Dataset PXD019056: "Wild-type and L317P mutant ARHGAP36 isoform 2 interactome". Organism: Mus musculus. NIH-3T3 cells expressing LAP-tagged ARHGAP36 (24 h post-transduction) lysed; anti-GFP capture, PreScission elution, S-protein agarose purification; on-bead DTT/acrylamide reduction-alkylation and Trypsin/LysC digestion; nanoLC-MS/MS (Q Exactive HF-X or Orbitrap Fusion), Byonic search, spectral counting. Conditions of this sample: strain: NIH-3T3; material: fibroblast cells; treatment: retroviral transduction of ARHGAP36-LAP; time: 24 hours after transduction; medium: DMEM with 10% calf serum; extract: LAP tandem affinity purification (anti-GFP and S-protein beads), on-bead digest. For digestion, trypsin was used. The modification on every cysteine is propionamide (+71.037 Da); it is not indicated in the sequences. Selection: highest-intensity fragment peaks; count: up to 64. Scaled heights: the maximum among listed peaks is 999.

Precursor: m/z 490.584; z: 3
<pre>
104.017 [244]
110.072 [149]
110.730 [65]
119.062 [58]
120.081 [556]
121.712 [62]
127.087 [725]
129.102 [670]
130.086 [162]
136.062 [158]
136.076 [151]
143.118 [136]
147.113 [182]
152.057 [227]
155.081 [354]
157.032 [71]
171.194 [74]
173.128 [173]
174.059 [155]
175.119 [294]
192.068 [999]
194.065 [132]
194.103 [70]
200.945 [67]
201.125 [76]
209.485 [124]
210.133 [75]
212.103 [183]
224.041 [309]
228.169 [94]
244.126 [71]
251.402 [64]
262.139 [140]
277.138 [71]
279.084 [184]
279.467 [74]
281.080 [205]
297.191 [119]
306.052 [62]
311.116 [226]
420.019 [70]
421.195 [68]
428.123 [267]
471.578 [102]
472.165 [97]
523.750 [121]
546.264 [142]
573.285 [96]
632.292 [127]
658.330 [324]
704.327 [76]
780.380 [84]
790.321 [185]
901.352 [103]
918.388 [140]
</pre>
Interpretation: GPGLVKQEDFHDK (99%)
PTMs: none
Calculated mass: 1468.7310 Da
Intensity explained: 44%
Bond coverage: 10 of 12
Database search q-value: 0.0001
Protein match: YLP motif-containing protein 1 (Ylpm1, D3YWX2)
Position in protein: 1044-1056
Protein's organism: Mus musculus
Neutral mass: 1468.730 Da
Fragment annotation: y1 at 147.113, y2 at 262.139, y4 at 546.264, y6 at 790.321, y7 at 918.388, y8^2+ at 523.750, y9^2+ at 573.285, y11^2+ at 658.330, y12^3+ at 471.578, b2 at 155.081, b3 at 212.103, y1-H2O at 129.102, y1-NH3 at 130.086, y2-H2O at 244.126, y7-NH3 at 901.352, a2 at 127.087, immonium H at 110.072, immonium F at 120.081